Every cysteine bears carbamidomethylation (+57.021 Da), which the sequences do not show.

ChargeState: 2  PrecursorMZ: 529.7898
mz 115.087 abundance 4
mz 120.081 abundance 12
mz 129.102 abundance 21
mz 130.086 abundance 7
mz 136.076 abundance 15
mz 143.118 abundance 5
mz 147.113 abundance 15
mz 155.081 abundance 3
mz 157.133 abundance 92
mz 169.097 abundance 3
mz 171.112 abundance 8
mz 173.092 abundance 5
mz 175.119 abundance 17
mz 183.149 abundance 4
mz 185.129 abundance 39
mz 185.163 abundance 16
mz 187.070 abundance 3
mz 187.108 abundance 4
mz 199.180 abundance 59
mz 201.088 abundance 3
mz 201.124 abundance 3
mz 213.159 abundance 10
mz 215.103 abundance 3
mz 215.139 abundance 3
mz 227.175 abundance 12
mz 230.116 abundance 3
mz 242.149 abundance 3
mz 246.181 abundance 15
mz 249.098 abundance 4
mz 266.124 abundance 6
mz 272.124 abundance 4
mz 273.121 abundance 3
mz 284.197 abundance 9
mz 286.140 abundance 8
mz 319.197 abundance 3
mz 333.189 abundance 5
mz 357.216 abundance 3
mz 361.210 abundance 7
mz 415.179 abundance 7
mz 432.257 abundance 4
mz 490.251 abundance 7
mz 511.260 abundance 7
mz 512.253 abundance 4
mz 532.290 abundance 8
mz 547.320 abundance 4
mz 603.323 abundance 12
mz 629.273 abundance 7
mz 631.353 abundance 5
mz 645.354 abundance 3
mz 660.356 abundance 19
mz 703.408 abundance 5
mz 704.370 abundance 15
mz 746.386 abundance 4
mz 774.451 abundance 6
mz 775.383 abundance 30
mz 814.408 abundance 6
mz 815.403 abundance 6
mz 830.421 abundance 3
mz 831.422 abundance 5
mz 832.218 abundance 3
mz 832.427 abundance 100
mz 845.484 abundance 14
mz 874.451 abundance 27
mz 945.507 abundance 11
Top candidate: AIVDGLEDVK
Chance of being right: 99%
Molecular formula: C46H79N11O17 | Calculated mass: 1057.5655 Da | Mass error: -0.5 ppm | Matched intensity: 40% | Bond coverage: 7 of 9
Matched peaks: y(1)-H2O (129.102), y(1)-NH3 (130.086), y(1) (147.113), a(2) (157.133), b(2) (185.129), y(2) (246.181), internal VDG (272.124), b(3) (284.197), internal DGL (286.140), y(3) (361.210), internal DGLE (415.179), y(4) (490.251), y(6) (660.356), y(7) (775.383), y(8) (874.451)
Likely interfering peptide: VLAAGVTSALR/2 at m/z 529.32, with y(1) (175.119), b(2) (213.159), y(5) (547.320), y(7) (703.408), y(8) (774.451), y(9) (845.484)

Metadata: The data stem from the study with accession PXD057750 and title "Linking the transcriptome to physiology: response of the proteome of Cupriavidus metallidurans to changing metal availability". The sample originates from Cupriavidus metallidurans CH34. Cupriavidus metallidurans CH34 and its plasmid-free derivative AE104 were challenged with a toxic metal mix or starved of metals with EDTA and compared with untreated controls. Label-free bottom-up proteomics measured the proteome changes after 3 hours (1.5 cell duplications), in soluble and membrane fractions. Experimental condition: medium: Tris-buffered mineral salt medium with sodium gluconate. The proteins were cleaved with trypsin. The instrument was Orbitrap Exploris 480, and the fragmentation method was HCD.